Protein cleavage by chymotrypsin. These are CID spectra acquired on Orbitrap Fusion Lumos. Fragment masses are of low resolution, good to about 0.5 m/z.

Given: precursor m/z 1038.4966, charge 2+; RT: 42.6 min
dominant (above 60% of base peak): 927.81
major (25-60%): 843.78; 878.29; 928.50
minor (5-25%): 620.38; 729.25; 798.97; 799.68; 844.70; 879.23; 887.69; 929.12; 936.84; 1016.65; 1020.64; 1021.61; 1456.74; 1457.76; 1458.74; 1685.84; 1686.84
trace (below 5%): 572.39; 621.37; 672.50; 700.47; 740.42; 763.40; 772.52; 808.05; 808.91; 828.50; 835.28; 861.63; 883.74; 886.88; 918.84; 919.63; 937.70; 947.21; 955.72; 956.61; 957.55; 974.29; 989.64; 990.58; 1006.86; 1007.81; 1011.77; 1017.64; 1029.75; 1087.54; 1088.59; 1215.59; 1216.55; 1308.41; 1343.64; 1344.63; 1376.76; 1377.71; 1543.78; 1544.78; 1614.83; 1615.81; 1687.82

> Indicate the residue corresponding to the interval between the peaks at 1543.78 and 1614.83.
The residue matching the gap of 71.05 is alanine (A), residue mass 71.04.

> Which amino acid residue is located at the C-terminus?
Tryptophan (W)

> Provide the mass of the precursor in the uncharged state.
Using (m/z − 1.00728) × 2, the mass is 2074.979 Da.

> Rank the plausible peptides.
{"MAQQLQQQMQQISAASVW": "99%"}

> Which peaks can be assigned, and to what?
b5 = 572.39, y6 = 620.38, y6 isotope = 621.37, b6 = 700.47, b7 = 828.50, a8 = 928.50, b8 = 956.61, b8 isotope = 957.55, y9 = 989.64, y9 isotope = 990.58, b9 = 1087.54, b9 isotope = 1088.59, b10 = 1215.59, b10 isotope = 1216.55, b11 = 1343.64, b11 isotope = 1344.63, y12 = 1376.76, y12 isotope = 1377.71, b12 = 1456.74, b12 isotope = 1457.76, b13 = 1543.78, b13 isotope = 1544.78, b14 = 1614.83, b14 isotope = 1615.81, b15 = 1685.84, b15 isotope = 1686.84

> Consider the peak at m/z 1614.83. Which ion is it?
That peak, m/z 1614.83, is b14: the first 14 residues (MAQQLQQQMQQISA), charge 1+.

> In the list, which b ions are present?
b5, b6, b7, b8, b9, b10, b11, b12, b13, b14 and b15.